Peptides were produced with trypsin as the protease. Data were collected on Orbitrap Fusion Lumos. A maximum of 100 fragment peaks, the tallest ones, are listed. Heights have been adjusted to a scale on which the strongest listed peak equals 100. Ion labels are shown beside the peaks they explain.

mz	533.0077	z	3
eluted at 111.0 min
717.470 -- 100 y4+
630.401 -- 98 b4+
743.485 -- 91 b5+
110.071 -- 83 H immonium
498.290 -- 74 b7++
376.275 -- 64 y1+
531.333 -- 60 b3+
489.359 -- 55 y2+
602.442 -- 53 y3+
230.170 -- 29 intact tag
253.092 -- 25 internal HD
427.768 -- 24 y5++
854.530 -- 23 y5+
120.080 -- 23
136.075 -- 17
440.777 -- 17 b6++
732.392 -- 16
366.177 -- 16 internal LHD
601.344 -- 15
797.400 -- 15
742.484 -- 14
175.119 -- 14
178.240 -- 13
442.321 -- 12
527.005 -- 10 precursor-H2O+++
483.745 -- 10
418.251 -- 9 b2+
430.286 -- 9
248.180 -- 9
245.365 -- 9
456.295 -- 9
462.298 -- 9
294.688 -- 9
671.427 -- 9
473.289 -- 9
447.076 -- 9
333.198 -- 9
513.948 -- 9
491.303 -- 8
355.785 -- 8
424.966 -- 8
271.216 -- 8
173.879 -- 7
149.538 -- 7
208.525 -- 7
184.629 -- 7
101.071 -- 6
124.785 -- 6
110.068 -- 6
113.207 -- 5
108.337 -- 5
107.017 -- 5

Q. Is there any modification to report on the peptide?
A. Yes, a TMT 6/10/11-plex tag on the N-terminus and a TMT 6/10/11-plex tag on K10.

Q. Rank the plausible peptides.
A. [TMT6plex]-STLVLHDLLK[TMT6plex]
Certainty: 99%
Other contenders: none found

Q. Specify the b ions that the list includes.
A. b2, b3, b4, b5, b6 and b7.

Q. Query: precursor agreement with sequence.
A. Computed m/z 533.0078, giving -0.2 ppm error.